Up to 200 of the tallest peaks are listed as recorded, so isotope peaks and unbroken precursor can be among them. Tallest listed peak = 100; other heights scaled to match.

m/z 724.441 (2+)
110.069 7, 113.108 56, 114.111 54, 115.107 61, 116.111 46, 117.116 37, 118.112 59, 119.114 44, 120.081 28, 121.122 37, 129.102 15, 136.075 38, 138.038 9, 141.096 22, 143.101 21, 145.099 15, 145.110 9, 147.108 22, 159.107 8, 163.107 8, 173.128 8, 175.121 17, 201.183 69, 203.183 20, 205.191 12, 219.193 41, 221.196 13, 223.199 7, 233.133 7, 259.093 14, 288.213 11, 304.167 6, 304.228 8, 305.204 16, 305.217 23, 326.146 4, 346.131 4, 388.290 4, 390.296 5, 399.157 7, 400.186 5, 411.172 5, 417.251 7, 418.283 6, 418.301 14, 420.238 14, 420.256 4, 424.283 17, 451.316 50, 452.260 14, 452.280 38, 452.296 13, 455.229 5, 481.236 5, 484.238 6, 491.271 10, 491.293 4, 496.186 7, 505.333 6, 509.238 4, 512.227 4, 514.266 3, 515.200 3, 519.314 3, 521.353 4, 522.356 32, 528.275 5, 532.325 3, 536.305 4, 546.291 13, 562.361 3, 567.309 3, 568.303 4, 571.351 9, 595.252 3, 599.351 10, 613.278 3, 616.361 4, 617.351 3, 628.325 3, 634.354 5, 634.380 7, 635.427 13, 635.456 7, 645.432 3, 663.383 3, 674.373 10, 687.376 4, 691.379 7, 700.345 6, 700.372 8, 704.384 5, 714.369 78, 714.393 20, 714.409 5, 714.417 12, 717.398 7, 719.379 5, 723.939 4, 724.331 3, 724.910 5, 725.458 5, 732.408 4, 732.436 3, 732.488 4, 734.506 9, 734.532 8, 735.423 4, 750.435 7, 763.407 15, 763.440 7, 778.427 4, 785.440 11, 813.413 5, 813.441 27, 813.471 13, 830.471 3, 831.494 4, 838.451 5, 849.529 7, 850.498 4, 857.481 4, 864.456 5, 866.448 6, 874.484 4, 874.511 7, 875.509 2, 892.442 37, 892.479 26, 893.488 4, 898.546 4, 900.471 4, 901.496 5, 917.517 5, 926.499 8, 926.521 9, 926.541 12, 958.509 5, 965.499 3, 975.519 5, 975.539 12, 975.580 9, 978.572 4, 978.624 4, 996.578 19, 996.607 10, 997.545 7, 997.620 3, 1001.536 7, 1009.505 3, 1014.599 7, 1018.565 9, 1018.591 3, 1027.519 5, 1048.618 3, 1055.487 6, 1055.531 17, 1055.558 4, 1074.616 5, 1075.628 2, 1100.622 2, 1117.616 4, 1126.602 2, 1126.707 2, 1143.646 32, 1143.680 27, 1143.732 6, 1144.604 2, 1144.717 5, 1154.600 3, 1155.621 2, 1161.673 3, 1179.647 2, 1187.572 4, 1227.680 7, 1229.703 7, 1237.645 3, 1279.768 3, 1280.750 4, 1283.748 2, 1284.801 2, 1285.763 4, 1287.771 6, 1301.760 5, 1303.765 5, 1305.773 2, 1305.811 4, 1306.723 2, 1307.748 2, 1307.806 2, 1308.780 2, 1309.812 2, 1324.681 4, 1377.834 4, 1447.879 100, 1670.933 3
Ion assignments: 113.108 = reporter, 114.111 = reporter, 115.107 = reporter, 116.111 = reporter, 117.116 = reporter, 118.112 = reporter, 119.114 = reporter, 121.122 = reporter, 424.283 = a1, 451.316 = y1, 452.280 = b1, 505.333 = y2-NH3, 522.356 = y2, 571.351 = a2, 599.351 = b2, 635.427 = y3, 714.369 = b3, 734.506 = y4, 813.441 = b4, 849.529 = y5, 926.521 = b5, 978.572 = y6-H2O, 996.607 = y6, 997.545 = b6, 1447.879 = p
Top candidate: [+304.2054]-FFDVLAK[+304.2054] [0.99]
Bonds covered: 6 of 6 | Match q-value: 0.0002 | Measured neutral mass: 1446.867 Da

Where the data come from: Organism(s): Arachis hypogaea. Recorded for this sample: run type: fraction series; material: shell; extract: high-pH reversed-phase peptide fraction; itraq channels: mixed treatment conditions. The proteins were cleaved with trypsin. Data acquired on TripleTOF 5600.